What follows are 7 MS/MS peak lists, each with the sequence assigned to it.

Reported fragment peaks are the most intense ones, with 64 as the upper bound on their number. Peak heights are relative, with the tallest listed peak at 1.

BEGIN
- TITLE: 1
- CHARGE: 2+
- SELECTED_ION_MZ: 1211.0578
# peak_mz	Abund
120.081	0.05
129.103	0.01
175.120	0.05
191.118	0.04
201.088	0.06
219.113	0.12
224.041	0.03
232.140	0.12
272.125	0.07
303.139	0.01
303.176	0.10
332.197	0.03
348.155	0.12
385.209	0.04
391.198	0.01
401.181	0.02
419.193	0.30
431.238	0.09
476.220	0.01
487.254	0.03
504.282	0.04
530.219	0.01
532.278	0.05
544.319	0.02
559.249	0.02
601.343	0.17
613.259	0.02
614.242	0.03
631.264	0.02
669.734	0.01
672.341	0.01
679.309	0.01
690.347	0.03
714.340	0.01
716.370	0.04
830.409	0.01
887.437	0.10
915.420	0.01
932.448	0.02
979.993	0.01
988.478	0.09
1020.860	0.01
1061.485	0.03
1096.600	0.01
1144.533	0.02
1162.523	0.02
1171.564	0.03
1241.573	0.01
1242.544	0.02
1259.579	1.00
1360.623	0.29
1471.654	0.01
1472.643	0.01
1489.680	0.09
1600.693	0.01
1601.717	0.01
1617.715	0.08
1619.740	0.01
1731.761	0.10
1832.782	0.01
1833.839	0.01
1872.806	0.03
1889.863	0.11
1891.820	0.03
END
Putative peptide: FAEAIGTNQETPC[+71.0371]TGNDGLQAGR
Probability: 90%
Alternatives: n/a
Matched peaks: 1259.579 = b12 | 419.193 = b4 | 1360.623 = y13 | 601.343 = y6 | 348.155 = b3 | 232.140 = y2 | 219.113 = b2 | 1889.863 = y18 | 887.437 = y9 | 303.176 = y3 | 1731.761 = y16 | 1489.680 = y14 | 988.478 = y10 | 431.238 = y4 | 1617.715 = y15 | 272.125 = int AEA | 201.088 = int AE | 532.278 = b5 | 120.081 = F immonium | 175.120 = y1 | 716.370 = y7 | 191.118 = a2 | 504.282 = a5 | 385.209 = int AEAI | 1872.806 = y18-NH3 | 690.347 = b7 | 1061.485 = b10 | 1144.533 = b11-H2O | 401.181 = b4-H2O | 1162.523 = b11 | 932.448 = b9 | 1242.544 = b12-NH3 | 544.319 = y5 | 1472.643 = y14-NH3 | 915.420 = b9-NH3 | 830.409 = y8 | 1241.573 = b12-H2O | 1471.654 = y14-H2O | 1600.693 = y15-NH3 | 672.341 = b7-H2O | 391.198 = a4

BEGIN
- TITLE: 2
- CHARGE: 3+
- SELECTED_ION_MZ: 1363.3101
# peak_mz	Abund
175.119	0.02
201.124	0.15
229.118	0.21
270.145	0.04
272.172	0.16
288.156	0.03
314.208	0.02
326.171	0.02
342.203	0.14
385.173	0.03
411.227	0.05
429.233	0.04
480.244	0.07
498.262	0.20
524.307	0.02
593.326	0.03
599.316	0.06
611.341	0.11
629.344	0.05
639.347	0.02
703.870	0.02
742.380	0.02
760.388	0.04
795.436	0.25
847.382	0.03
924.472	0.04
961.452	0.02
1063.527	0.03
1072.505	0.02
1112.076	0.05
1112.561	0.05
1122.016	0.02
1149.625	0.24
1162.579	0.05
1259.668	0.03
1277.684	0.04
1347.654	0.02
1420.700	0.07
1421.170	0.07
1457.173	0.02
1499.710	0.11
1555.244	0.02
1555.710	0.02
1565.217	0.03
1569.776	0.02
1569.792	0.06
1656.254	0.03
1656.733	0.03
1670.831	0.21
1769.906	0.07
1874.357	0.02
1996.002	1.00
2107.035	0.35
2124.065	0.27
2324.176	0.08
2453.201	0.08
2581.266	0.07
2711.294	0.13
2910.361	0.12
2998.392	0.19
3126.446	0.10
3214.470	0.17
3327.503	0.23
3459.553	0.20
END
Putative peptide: DLISSLMNSESAEEEETVQPEVTYEQPKEPVTPEPR
Probability: 99%
Alternatives: n/a
Matched peaks: 1996.002 = y17 | 2107.035 = y18-NH3 | 2124.065 = y18 | 795.436 = y7 | 1149.625 = y10 | 1670.831 = y14 | 229.118 = b2 | 3459.553 = y30 | 498.262 = y4 | 2998.392 = y26 | 3214.470 = y28 | 272.172 = y2 | 201.124 = a2 | 342.203 = b3 | 2711.294 = y23 | 611.341 = b6-H2O | 1499.710 = y26++ | 2324.176 = y20 | 2453.201 = y21 | 1420.700 = y24++ | 1769.906 = y15 | 1569.792 = y13 | 599.316 = y5 | 1112.076 = y19++ | 411.227 = b4-H2O | 629.344 = b6 | 1162.579 = y20++ | 429.233 = b4 | 1277.684 = y11 | 760.388 = b7 | 270.145 = int ISS-H2O | 924.472 = y8 | 1656.254 = y29-NH3++ | 1259.668 = y11-H2O | 288.156 = int ISS | 1347.654 = y23-NH3++ | 742.380 = b7-H2O | 1072.505 = b10-H2O | 961.452 = b9 | 175.119 = y1 | 1555.710 = y27-NH3++ | 326.171 = int PEV | 639.347 = y11++ | 314.208 = a3 | 1555.244 = y27-H2O++ | 703.870 = y12++

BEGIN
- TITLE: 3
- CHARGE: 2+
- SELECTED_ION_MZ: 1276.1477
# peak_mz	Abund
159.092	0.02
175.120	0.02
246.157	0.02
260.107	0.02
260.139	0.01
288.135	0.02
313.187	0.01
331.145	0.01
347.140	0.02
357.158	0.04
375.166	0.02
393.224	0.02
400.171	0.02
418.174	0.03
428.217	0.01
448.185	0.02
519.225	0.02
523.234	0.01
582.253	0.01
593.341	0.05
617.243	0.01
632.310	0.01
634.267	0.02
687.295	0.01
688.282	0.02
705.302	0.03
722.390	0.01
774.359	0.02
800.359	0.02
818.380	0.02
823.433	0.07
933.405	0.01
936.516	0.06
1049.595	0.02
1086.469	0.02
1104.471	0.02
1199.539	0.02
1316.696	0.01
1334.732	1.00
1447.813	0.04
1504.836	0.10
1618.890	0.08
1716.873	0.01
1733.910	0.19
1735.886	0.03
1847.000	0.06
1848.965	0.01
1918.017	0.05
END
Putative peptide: WTSMQAIDNGIPSTIITESLFAR
Probability: 99%
Alternatives: n/a
Matched peaks: 1334.732 = y12 | 1733.910 = y16 | 1504.836 = y14 | 1618.890 = y15 | 823.433 = y7 | 1847.000 = y17 | 936.516 = y8 | 1918.017 = y18 | 593.341 = y5 | 1447.813 = y13 | 357.158 = b3-H2O | 705.302 = b6 | 418.174 = int SMQA | 246.157 = y2 | 175.120 = y1 | 818.380 = b7 | 1104.471 = b10 | 288.135 = b2 | 159.092 = W immonium | 347.140 = int SMQ | 1199.539 = b11-H2O | 393.224 = y3 | 375.166 = b3 | 1049.595 = y9 | 1086.469 = b10-H2O | 634.267 = b5 | 688.282 = b6-NH3 | 260.107 = int MQ | 448.185 = int TSMQ | 687.295 = b6-H2O | 331.145 = int MQA | 313.187 = int QAI | 428.217 = int QAID | 1716.873 = y16-NH3 | 617.243 = b5-NH3 | 722.390 = y6 | 933.405 = b8 | 260.139 = a2

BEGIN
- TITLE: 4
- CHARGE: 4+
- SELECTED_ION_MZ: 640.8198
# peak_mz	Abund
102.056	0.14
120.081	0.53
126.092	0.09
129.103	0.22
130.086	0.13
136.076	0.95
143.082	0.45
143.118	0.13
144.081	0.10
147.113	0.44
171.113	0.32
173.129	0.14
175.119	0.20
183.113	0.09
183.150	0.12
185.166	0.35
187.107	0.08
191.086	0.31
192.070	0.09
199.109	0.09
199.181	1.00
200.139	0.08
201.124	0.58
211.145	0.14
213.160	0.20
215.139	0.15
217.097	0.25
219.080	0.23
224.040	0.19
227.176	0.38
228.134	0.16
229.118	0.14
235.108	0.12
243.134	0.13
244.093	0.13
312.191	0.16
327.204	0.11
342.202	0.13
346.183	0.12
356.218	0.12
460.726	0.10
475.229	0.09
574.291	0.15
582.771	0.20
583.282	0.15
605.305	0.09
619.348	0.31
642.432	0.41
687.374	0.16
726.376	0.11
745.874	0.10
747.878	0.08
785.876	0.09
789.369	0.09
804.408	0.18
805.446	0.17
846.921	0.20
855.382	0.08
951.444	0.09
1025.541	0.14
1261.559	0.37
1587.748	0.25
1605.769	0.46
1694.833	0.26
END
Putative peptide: VLNSTGADAYNLGTGTGYSVLEMVK
Probability: 90%
Alternatives: n/a
Matched peaks: 136.076 = Y immonium | 147.113 = y1 | 185.166 = a2 | 619.348 = y5 | 129.103 = y1-H2O | 213.160 = b2 | 805.446 = y7 | 1025.541 = y9 | 102.056 = E immonium | 130.086 = y1-NH3 | 244.093 = int GAD | 342.202 = int VLE | 327.204 = b3

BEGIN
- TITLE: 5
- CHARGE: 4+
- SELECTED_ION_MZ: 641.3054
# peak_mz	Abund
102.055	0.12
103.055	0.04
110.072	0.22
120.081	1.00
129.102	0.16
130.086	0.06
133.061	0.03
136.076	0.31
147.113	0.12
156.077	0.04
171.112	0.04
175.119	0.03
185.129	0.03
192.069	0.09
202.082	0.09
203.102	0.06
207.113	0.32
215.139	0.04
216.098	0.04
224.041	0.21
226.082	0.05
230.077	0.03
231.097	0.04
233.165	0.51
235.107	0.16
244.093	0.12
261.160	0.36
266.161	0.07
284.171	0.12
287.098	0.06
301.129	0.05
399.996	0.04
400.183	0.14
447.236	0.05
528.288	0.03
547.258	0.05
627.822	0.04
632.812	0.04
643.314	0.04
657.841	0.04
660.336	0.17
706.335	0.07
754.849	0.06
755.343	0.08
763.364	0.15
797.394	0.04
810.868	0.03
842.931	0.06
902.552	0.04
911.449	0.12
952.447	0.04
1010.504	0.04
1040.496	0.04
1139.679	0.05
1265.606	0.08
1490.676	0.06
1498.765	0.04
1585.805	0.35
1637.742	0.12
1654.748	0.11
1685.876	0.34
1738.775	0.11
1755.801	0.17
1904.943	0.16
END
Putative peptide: LFIGNDFTENEGNTVNHNVYHK
Probability: 99%
Alternatives: n/a
Matched peaks: 120.081 = F immonium | 233.165 = a2 | 261.160 = b2 | 136.076 = Y immonium | 110.072 = H immonium | 660.336 = b6 | 1755.801 = y15 | 129.102 = y1-H2O | 763.364 = y13++ | 400.183 = int IGND | 147.113 = y1 | 244.093 = int EN | 284.171 = y2 | 911.449 = y7 | 102.055 = E immonium | 1637.742 = y14-NH3 | 1654.748 = y14 | 1738.775 = y15-NH3 | 202.082 = int ND-CO | 1265.606 = y11-NH3 | 706.335 = y12++ | 266.161 = y2-H2O | 130.086 = y1-NH3 | 287.098 = int GND | 754.849 = y13-NH3++ | 203.102 = int TE-CO | 301.129 = int YH | 226.082 = int EN-H2O | 447.236 = y3 | 632.812 = y11-H2O++ | 797.394 = y6 | 231.097 = int TE | 1010.504 = y8 | 216.098 = int NT | 643.314 = b6-NH3 | 171.112 = int IG | 528.288 = b5-NH3 | 230.077 = int ND

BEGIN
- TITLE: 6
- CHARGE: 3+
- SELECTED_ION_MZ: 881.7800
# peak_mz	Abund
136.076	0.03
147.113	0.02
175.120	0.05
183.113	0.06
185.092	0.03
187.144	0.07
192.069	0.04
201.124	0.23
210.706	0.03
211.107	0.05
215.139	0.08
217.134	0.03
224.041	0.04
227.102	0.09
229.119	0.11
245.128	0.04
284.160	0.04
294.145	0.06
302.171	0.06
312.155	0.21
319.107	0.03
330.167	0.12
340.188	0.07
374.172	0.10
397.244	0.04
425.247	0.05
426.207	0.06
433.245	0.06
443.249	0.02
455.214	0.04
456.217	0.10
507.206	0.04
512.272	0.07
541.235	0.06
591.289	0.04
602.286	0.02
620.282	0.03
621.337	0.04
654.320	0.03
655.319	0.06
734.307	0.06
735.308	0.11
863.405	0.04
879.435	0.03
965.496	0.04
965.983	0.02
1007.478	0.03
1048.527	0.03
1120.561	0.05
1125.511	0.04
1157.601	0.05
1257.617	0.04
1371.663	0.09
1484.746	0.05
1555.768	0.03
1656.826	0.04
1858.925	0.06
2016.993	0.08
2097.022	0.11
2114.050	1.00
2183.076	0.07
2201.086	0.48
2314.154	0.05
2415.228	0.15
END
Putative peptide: EVTLSPSATTTALNHLEQEGFIER
Probability: 99%
Alternatives: n/a
Matched peaks: 2114.050 = y19 | 2201.086 = y20 | 201.124 = a2 | 312.155 = b3-H2O | 2415.228 = y22 | 330.167 = b3 | 229.119 = b2 | 2097.022 = y19-NH3 | 1371.663 = y11 | 2016.993 = y18 | 215.139 = int TL | 512.272 = b5-H2O | 187.144 = int TL-CO | 2183.076 = y20-H2O | 1858.925 = y16 | 302.171 = a3 | 1120.561 = y9 | 425.247 = b4-H2O | 175.120 = y1 | 1484.746 = y12 | 2314.154 = y21 | 1157.601 = y21++ | 211.107 = b2-H2O | 1656.826 = y14 | 1257.617 = y10 | 621.337 = y5 | 965.496 = y17++ | 185.092 = int SP | 1007.478 = y8 | 879.435 = y15++ | 1048.527 = y19-H2O++ | 1555.768 = y13 | 443.249 = b4

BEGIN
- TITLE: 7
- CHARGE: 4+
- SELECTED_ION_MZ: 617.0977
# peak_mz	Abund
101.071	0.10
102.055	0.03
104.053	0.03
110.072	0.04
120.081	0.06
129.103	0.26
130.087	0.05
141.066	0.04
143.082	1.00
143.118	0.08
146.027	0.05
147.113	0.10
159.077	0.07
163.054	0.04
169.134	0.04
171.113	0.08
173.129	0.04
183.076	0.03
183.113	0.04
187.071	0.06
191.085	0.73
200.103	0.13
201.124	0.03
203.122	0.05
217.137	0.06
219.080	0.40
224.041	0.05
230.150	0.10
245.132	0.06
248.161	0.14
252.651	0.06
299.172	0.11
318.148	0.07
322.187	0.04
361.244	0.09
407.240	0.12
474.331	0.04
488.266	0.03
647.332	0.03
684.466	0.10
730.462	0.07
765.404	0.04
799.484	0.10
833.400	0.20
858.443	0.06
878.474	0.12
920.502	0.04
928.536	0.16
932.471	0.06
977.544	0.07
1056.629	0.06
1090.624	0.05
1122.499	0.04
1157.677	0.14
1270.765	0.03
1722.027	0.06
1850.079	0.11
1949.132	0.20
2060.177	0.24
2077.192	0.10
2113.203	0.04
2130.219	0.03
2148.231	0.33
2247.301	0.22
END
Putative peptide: SMVAQVEHTIVITKDEPIILTK
Probability: 99%
Alternatives: n/a
Matched peaks: 191.085 = a2 | 219.080 = b2 | 2148.231 = y19 | 129.103 = y1-H2O | 2060.177 = y18-NH3 | 2247.301 = y20 | 1949.132 = y17 | 928.536 = y8 | 248.161 = y2 | 1157.677 = y10 | 200.103 = int AQ | 299.172 = int VAQ | 1850.079 = y16 | 147.113 = y1 | 101.071 = Q immonium | 230.150 = y2-H2O | 2077.192 = y18 | 684.466 = y6 | 361.244 = y3 | 143.118 = int VA-CO | 171.113 = int VA | 318.148 = b3 | 1056.629 = y9 | 130.087 = y1-NH3 | 474.331 = y4 | 110.072 = H immonium | 104.053 = M immonium | 102.055 = E immonium | 1270.765 = y11 | 2130.219 = y19-H2O

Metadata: Sample organism: Bacillus subtilis subsp. subtilis str. 168. Peptides were generated by digestion with trypsin. The data come from Q Exactive.